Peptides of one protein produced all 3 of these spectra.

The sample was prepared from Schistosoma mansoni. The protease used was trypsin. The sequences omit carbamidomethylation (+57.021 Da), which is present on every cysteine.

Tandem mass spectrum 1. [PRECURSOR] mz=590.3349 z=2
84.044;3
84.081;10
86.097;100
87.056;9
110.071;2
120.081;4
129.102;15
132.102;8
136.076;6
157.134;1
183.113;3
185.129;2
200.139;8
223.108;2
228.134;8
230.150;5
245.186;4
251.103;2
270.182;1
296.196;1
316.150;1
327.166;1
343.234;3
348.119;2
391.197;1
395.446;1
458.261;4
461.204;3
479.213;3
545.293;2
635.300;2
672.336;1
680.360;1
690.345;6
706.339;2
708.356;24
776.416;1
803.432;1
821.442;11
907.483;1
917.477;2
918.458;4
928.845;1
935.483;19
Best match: TKIDSYINIL
Conf.: very strong
Alternative assignments: nothing close
Peak identities: 84.081 -> immonium K-NH3, 86.097 -> immonium L/I, 87.056 -> immonium N, 132.102 -> y1, 136.076 -> immonium Y, 200.139 -> IN-CO internal, 223.108 -> SY-CO internal, 228.134 -> IN internal, 230.150 -> b2, 245.186 -> y2, 251.103 -> SY internal, 316.150 -> IDS internal, 343.234 -> b3, 391.197 -> YIN internal, 458.261 -> b4, 479.213 -> IDSY internal, 545.293 -> b5, 680.360 -> a6, 690.345 -> b6-H2O, 708.356 -> b6, 803.432 -> b7-H2O, 821.442 -> b7, 907.483 -> a8, 917.477 -> b8-H2O, 918.458 -> b8-NH3, 935.483 -> b8

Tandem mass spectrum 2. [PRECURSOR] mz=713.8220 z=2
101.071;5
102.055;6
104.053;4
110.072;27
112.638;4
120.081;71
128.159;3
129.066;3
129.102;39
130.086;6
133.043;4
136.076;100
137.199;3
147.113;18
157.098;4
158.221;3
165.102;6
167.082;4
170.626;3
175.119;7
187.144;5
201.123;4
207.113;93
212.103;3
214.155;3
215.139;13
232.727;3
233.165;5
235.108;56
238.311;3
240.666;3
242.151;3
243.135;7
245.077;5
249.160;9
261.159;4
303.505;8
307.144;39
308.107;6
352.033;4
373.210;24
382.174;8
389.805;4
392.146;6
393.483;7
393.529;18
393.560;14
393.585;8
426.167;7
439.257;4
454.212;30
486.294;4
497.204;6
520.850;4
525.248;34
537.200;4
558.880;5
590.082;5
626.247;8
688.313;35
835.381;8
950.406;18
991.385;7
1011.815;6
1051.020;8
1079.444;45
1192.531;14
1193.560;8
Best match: AYIEDFYAFCK
Conf.: very strong
Alternative assignments: nothing close
Peak identities: 102.055 -> immonium E, 120.081 -> immonium F, 129.102 -> y1-H2O, 130.086 -> y1-NH3, 133.043 -> immonium C(cam), 136.076 -> immonium Y, 147.113 -> y1, 207.113 -> a2, 215.139 -> IE-CO internal, 235.108 -> b2, 243.135 -> IE internal, 245.077 -> ED internal, 307.144 -> y2, 308.107 -> FC internal, 382.174 -> FYA internal, 392.146 -> EDF internal, 426.167 -> DFY internal, 454.212 -> y3, 497.204 -> DFYA internal, 525.248 -> y4, 688.313 -> y5, 835.381 -> y6, 950.406 -> y7, 1079.444 -> y8, 1192.531 -> y9

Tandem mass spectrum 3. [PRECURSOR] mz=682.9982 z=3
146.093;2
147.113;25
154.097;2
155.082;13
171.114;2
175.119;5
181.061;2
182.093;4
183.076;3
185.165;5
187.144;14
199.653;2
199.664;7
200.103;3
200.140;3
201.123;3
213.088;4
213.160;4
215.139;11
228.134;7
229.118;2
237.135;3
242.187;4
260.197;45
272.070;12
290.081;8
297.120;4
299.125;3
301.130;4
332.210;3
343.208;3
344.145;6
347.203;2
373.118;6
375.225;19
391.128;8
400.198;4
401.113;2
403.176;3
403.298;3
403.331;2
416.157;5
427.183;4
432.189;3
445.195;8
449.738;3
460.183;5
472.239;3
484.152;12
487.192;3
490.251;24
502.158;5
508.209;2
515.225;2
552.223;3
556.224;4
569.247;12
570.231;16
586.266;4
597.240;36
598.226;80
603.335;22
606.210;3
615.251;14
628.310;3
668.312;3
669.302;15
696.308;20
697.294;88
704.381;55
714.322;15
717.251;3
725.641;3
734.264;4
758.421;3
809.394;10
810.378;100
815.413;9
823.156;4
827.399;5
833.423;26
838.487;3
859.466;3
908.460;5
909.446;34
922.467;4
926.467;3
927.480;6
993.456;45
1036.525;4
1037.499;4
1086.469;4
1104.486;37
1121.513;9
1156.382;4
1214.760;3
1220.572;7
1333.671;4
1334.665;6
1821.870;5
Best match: QADYHVLVQCETLDDLK
Conf.: very strong
Alternative assignments: nothing close
Peak identities: 147.113 -> y1, 182.093 -> b2-H2O, 183.076 -> b2-NH3, 185.165 -> VL-CO internal, 187.144 -> TL-CO internal, 200.103 -> b2, 200.140 -> VQ-CO internal, 201.123 -> LD-CO internal, 213.160 -> VL internal, 215.139 -> TL internal, 228.134 -> VQ internal, 229.118 -> LD internal, 237.135 -> HV internal, 242.187 -> y2-H2O, 260.197 -> y2, 272.070 -> CE-H2O internal, 290.081 -> CE internal, 297.120 -> b3-H2O, 299.125 -> b5-H2O++, 301.130 -> YH internal, 344.145 -> LDD internal, 373.118 -> CET-H2O internal, 375.225 -> y3, 391.128 -> CET internal, 400.198 -> YHV internal, 416.157 -> DYH internal, 445.195 -> TLDD internal, 460.183 -> b4-H2O, 472.239 -> y4-H2O, 487.192 -> ADYH internal, 490.251 -> y4, 515.225 -> DYHV internal, 597.240 -> b5-H2O, 598.226 -> b5-NH3, 603.335 -> y5, 615.251 -> b5, 696.308 -> b6-H2O, 697.294 -> b6-NH3, 704.381 -> y6, 714.322 -> b6, 809.394 -> b7-H2O, 810.378 -> b7-NH3, 815.413 -> y7-H2O, 827.399 -> b7, 833.423 -> y7, 908.460 -> b8-H2O, 909.446 -> b8-NH3, 926.467 -> b8, 993.456 -> y8, 1036.525 -> b9-H2O, 1037.499 -> b9-NH3, 1104.486 -> y9-NH3, 1121.513 -> y9, 1220.572 -> y10, 1333.671 -> y11, 1334.665 -> y11 M+1

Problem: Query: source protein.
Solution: V-type proton ATPase subunit (A0A3Q0KI67).

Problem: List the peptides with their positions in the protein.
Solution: QADYHVLVQCETLDDLK (33-49), AYIEDFYAFCK (191-201), TKIDSYINIL (345-354).

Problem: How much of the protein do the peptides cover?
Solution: In residues: 38 of 354, or 11%.